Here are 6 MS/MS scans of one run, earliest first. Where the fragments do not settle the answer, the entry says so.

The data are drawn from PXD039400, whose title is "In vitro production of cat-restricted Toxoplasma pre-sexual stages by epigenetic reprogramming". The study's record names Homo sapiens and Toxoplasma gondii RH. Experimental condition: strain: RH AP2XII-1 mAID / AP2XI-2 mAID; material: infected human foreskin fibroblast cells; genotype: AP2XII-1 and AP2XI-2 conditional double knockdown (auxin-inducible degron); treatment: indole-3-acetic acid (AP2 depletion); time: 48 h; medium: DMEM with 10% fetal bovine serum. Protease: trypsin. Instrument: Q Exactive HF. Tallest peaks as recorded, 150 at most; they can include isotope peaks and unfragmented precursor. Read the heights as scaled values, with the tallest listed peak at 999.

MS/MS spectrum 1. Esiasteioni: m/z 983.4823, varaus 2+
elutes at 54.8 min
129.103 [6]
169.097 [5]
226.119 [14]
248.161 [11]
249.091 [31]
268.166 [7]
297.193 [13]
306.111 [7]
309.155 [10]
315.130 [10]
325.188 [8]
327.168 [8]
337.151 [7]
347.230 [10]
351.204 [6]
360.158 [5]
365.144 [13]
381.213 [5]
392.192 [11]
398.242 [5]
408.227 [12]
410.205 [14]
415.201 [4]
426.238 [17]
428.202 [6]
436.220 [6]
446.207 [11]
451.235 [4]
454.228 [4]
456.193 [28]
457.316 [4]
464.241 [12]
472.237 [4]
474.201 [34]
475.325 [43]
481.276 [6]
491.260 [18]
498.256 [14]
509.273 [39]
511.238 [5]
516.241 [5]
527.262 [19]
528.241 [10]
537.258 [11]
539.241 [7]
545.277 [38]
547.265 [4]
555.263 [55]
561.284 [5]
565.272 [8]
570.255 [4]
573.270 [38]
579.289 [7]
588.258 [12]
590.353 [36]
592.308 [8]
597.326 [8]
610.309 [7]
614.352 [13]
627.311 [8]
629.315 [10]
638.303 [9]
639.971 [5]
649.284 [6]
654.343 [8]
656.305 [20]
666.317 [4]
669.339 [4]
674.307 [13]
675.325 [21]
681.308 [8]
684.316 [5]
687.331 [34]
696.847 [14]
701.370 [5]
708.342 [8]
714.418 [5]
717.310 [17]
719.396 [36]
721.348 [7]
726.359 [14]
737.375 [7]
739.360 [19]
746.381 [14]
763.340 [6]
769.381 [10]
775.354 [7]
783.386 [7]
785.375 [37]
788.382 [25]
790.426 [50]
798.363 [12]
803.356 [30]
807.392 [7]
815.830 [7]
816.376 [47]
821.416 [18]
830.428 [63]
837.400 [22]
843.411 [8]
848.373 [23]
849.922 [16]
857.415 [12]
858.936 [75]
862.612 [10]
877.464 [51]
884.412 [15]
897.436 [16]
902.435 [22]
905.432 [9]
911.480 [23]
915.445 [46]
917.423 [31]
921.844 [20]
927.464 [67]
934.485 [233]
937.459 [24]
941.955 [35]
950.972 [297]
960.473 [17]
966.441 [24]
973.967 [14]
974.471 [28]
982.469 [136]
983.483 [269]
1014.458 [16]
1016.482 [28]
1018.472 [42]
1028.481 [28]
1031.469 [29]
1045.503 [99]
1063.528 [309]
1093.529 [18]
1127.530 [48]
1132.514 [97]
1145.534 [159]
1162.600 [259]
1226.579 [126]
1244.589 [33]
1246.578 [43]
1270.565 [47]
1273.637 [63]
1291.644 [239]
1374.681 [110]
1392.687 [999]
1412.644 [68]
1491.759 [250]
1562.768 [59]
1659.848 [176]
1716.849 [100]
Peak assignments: 248.161 y2, 347.230 y3, 475.325 y4, 590.353 y5, 719.396 y6, 790.426 y7, 877.464 y8, 934.485 y9, 1063.528 y10, 1162.600 y11, 1291.644 y12, 1392.687 y13, 696.847 y13 2+, 1491.759 y14, 746.381 y14 2+, 1659.848 y16, 830.428 y16 2+, 1716.849 y17, 858.936 y17 2+, 249.091 b2, 306.111 b3, 474.201 b5, 573.270 b6, 803.356 b8, 902.435 b9, 1031.469 b10, 1246.578 b13, 129.103 y1-H2O, 457.316 y4-H2O, 1045.503 y10-H2O, 1273.637 y12-H2O, 1374.681 y13-H2O, 737.375 y14-H2O 2+, 821.416 y16-H2O 2+, 849.922 y17-H2O 2+, 410.205 b5-CH4SO, 456.193 b5-H2O, 509.273 b6-CH4SO, 555.263 b6-H2O, 656.305 b7-H2O, 739.360 b8-CH4SO, 884.412 b9-H2O, 446.207 a5, 545.277 a6, 973.967 precursor-H2O 2+, 974.471 precursor-NH3 2+, 169.097 int. PA, 226.119 int. GPA, 268.166 int. PAV, 325.188 int. GPAV, 327.168 int. TGPA, 498.256 int. PAVTE, 597.326 int. PAVTEV
Assignment: M[Oxidation]TGPAVTEVEGSAEDKVTK via the M+1 peak
Conf.: very high, 99%
Chemical formula: C81H137N21O33S | Backbone bonds with an ion: 15 of 18 | Order not shown by the fragments: M1-T2, P4-A5, T18-K19

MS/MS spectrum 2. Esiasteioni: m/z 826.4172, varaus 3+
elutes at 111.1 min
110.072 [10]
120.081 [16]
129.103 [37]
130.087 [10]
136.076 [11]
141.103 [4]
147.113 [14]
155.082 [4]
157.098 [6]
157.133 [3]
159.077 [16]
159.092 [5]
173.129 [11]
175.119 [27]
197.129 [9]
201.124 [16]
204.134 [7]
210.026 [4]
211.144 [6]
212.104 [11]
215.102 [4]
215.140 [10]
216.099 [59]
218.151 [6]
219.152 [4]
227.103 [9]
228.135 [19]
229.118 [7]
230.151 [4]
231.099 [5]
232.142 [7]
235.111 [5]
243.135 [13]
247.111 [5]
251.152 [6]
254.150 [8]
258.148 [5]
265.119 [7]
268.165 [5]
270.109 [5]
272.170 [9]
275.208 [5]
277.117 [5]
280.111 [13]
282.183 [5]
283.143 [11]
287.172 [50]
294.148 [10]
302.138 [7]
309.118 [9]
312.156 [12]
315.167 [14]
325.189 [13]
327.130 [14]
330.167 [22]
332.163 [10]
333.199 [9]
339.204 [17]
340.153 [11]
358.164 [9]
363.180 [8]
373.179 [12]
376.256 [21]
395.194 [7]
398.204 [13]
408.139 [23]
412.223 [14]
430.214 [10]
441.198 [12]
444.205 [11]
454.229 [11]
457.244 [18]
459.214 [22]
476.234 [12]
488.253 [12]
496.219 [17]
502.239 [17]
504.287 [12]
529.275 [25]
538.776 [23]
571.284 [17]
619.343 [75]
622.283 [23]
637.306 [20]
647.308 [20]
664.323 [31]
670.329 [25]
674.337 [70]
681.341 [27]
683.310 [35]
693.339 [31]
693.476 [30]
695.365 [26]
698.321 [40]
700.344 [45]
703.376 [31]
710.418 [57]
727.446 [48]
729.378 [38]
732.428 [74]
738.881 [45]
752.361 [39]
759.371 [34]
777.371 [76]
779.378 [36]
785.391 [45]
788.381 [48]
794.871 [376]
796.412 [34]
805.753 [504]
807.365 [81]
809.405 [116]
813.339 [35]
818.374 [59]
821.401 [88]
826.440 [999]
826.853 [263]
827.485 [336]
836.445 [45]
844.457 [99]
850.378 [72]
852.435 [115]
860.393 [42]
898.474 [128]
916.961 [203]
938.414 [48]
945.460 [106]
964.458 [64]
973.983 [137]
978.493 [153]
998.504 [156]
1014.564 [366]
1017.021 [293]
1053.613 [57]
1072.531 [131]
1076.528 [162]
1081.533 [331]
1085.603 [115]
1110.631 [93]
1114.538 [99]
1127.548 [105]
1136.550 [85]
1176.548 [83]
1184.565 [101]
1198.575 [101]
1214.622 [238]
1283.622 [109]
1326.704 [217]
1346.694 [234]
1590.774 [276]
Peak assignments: 147.113 y1, 275.208 y2, 376.256 y3, 619.343 y5, 732.428 y6, 852.435 y14 2+, 916.961 y15 2+, 1017.021 y17 2+, 1081.533 y18 2+, 159.077 b2, 216.099 b3, 315.167 b4, 444.205 b5, 129.103 y1-H2O, 130.087 y1-NH3, 729.378 y12-H2O 2+, 1072.531 y18-H2O 2+, 807.365 b15-H2O 2+, 287.172 a4, 312.156 int. ESL-H2O, 330.167 int. ESL, 340.153 int. ELD-H2O, 358.164 int. ELD
Assignment: TGGVESLELDEEDEKIINETKK via the M+1 peak
Conf.: very high, 99%
Chemical formula: C104H174N26O43 | Backbone bonds with an ion: 11 of 21 | Order not shown by the fragments: T1-G2, S6-L7, L9-I16, N18-E19

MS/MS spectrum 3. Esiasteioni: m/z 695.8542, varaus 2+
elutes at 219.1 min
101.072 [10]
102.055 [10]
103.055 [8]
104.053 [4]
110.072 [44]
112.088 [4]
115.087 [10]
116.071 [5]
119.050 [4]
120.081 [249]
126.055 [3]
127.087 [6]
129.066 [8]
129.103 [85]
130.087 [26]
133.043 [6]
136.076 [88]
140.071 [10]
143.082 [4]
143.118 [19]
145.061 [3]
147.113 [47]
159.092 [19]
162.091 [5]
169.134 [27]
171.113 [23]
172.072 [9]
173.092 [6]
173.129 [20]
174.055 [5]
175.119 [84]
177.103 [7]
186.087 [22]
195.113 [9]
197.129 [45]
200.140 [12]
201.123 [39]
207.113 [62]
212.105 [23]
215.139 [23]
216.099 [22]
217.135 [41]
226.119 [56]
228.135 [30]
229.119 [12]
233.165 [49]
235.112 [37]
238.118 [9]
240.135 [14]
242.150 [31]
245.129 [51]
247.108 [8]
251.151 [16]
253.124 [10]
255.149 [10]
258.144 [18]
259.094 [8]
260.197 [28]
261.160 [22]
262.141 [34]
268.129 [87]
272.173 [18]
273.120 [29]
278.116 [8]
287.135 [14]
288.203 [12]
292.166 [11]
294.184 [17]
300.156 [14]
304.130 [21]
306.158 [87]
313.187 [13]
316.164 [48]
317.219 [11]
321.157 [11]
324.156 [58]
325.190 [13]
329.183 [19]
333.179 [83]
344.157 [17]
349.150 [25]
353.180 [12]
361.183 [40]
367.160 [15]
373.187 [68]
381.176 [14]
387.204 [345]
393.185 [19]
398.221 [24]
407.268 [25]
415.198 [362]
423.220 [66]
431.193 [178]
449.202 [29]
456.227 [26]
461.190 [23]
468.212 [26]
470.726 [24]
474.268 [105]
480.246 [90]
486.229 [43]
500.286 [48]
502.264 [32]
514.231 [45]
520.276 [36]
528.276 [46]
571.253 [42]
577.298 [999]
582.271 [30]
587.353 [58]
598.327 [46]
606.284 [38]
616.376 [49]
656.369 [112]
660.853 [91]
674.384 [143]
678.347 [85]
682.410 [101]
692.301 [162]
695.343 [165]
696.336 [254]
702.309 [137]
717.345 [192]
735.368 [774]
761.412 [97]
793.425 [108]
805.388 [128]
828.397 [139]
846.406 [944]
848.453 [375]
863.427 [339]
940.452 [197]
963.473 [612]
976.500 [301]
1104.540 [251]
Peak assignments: 147.113 y1, 262.141 y2, 333.179 y3, 480.246 y4, 577.298 y5, 678.347 y6, 735.368 y7, 863.427 y8, 268.129 b3, 415.198 b4, 129.103 y1-H2O, 130.087 y1-NH3, 846.406 y8-NH3, 240.135 a3, 387.204 a4, 186.087 int. QG, 217.135 int. PF-CO, 233.165 int. FI-CO, 242.150 int. IQ, 245.129 int. PF, 261.160 int. FI, 287.135 int. QGT, 316.164 int. PFA, 431.193 int. PFAD, 101.072 Q immonium, 120.081 F immonium
Assignment: LN[Ammonia-loss]GFIQGTPFADK
Conf.: low, 60%

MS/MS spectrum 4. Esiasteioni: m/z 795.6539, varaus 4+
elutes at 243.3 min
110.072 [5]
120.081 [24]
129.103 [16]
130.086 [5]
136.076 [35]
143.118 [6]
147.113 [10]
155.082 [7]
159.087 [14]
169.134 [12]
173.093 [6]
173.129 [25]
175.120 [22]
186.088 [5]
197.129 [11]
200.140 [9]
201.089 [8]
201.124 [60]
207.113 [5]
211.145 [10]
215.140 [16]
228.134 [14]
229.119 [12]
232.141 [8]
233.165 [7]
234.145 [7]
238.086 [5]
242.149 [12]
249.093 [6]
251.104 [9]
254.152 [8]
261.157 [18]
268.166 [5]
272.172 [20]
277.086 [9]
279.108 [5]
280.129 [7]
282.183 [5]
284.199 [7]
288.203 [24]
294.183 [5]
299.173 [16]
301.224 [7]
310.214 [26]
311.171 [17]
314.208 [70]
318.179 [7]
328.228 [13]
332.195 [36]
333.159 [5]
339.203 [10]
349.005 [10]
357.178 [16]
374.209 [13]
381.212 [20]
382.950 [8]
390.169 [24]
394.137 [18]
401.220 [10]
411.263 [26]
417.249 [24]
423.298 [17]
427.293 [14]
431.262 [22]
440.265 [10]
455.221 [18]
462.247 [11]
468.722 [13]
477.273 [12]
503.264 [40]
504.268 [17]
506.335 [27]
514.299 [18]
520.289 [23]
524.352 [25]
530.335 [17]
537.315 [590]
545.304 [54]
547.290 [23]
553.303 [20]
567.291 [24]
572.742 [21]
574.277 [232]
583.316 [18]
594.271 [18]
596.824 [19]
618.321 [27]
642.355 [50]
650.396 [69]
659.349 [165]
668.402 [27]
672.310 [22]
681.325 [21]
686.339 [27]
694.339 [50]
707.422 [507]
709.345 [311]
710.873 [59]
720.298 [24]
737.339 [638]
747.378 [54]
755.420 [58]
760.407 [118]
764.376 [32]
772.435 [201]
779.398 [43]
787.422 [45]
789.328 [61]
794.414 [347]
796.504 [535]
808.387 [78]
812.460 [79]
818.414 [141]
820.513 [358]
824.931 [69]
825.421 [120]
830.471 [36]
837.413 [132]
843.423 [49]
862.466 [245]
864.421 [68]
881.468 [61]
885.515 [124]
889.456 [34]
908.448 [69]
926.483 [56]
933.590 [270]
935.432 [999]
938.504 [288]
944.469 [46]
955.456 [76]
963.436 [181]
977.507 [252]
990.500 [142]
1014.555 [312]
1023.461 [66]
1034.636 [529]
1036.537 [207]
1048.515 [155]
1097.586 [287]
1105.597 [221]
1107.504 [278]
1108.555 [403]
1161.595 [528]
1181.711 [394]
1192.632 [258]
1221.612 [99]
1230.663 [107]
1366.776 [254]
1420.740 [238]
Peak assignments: 175.120 y1, 288.203 y2, 417.249 y3, 530.335 y4, 339.203 y5 2+, 862.466 y7, 977.507 y8, 1105.597 y9, 553.303 y9 2+, 1192.632 y10, 596.824 y10 2+, 1420.740 y12, 710.873 y12 2+, 760.407 y13 2+, 824.931 y14 2+, 881.468 y15 2+, 938.504 y16 2+, 1036.537 y18 2+, 1221.612 y22 2+, 574.277 b5, 737.339 b6, 963.436 b8, 1107.504 b10, 594.271 b11-NH3 2+, 709.345 a6, 254.152 int. GPV, 311.171 int. PVN, 357.178 int. NLE, 390.169 int. YPE, 120.081 F immonium, 136.076 Y immonium
Assignment: RVTC[Carbamidomethyl]GYPESGPVNLEVDLSKDANFIEIR via the M+1 peak
Conf.: very high, 98%
Chemical formula: C138H220N38O46S | Backbone bonds with an ion: 18 of 27 | Order not shown by the fragments: R1-G5, P7-E8, S9-G10, P11-V12, D17-L18, A22-N23

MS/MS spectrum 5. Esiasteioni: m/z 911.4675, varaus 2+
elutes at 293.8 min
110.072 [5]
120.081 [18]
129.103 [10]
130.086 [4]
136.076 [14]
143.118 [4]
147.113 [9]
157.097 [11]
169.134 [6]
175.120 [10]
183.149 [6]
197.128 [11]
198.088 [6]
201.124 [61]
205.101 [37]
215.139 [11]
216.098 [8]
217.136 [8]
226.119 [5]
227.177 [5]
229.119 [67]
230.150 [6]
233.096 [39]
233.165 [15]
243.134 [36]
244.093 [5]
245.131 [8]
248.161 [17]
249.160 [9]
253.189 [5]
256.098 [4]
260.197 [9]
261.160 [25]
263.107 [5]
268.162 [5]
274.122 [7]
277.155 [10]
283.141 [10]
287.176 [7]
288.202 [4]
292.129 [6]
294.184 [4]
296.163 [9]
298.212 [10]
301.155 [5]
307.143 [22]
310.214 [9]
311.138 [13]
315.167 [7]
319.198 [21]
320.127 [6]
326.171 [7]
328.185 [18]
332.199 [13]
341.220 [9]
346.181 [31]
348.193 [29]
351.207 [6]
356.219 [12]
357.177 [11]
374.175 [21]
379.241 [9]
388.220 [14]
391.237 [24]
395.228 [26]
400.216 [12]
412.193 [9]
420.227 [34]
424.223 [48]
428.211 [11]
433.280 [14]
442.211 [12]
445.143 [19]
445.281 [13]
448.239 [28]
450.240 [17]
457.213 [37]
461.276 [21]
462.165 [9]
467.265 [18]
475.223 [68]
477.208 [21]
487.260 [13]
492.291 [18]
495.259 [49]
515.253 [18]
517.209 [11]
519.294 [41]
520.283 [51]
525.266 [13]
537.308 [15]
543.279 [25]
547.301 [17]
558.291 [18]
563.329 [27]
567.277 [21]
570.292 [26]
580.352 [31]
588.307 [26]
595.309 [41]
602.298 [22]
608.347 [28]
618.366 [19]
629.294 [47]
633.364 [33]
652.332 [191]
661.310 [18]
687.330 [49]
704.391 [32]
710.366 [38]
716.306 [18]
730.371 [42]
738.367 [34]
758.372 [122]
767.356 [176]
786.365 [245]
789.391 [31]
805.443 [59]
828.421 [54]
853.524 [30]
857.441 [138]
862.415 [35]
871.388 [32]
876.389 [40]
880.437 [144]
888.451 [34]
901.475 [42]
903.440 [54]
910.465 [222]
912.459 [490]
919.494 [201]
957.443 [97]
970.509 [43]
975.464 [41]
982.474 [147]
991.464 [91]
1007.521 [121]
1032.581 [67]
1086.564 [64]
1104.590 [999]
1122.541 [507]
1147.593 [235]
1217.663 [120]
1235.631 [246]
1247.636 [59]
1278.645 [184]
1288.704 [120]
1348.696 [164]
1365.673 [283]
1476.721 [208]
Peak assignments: 147.113 y1, 260.197 y2, 391.237 y3, 520.283 y4, 633.364 y5, 704.391 y6, 805.443 y7, 919.494 y8, 1032.581 y9, 1147.593 y10, 1278.645 y11, 1365.673 y12, 229.119 b2, 328.185 b3, 543.279 b5, 129.103 y1-H2O, 130.086 y1-NH3, 901.475 y8-H2O, 1476.721 y13-NH3, 738.367 y13-H2O 2+, 525.266 b5-H2O, 201.124 a2, 315.167 int. VQS, 341.220 int. LVQ, 374.175 int. LEM, 400.216 int. LNTA, 462.165 int. QSMD, 487.260 int. LEML
Assignment: DLVQSMDLNTALEMLK via the M+1 peak
Conf.: very high, 99%
Chemical formula: C77H133N19O27S2 | Backbone bonds with an ion: 14 of 15 | Order not shown by the fragments: D1-L2

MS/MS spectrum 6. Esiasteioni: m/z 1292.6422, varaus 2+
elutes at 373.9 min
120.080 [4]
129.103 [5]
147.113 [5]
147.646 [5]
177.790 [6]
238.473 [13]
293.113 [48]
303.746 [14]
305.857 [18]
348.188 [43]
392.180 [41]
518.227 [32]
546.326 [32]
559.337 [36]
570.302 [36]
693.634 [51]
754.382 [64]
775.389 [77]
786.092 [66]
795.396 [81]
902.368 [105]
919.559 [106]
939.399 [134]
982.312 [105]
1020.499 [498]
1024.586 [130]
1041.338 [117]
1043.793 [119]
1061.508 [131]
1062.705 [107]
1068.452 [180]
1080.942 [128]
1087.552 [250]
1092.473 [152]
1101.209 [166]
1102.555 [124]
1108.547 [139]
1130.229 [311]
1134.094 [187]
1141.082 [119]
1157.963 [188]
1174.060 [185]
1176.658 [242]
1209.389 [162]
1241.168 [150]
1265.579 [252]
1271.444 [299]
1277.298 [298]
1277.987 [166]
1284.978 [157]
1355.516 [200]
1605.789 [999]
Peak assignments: 147.113 y1, 348.188 y4, 546.326 y6, 775.389 y8, 1108.547 y11, 1605.789 y16, 293.113 b2, 392.180 b3, 129.103 y1-H2O, 1087.552 y22-H2O 2+, 120.080 F immonium
Assignment: YEVMSGPLTPASLESFVNDVVSGGK via the M+1 peak
Conf.: high, 90%
Chemical formula: C114H179N27O39S | Backbone bonds with an ion: 8 of 24 | Order not shown by the fragments: Y1-E2, M4-T9, P10-E14, S15-V17, N18-D19, S22-G24